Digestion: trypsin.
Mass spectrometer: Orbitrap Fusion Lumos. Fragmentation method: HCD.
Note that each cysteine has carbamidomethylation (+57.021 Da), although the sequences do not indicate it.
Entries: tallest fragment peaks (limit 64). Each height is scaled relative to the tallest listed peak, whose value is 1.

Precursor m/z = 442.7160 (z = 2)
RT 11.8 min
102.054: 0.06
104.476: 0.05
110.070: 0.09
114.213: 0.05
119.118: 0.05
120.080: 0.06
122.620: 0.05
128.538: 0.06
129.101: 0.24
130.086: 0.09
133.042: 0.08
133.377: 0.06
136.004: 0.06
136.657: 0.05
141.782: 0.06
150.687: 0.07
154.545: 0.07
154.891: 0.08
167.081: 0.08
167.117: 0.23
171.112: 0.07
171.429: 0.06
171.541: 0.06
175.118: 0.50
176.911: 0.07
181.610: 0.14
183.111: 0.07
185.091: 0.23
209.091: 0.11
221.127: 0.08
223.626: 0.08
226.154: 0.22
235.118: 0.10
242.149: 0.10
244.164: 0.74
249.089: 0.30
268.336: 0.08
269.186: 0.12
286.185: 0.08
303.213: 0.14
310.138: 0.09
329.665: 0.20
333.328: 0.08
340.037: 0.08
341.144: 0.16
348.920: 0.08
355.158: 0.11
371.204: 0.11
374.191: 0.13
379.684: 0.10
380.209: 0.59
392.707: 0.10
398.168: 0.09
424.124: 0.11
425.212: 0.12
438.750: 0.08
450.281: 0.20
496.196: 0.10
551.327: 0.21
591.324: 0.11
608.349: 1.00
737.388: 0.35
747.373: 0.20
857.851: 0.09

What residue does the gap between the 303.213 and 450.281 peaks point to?
They sit 147.068 apart, and that matches phenylalanine (F) (residue mass 147.068).

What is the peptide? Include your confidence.
M[+15.9949]EGTFKR
Certainty: confident
Lower-ranked matches: n/a

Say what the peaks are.
immonium E (102.054), immonium F (120.080), y1 (175.118), a2 (249.089), y2-NH3 (286.185), y2 (303.213), y3 (450.281), y4 (551.327), y5-NH3 (591.324), y5 (608.349), y6 (737.388)

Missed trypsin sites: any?
Missed after K6; count 1.

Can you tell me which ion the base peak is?
For m/z 608.349, the assignment is y5: the last 5 residues (GTFKR), charge 1+.

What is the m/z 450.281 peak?
It is y3 at m/z 450.281: the last 3 residues (FKR), charge 1+.

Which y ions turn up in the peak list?
y1, y2, y3, y4, y5 and y6.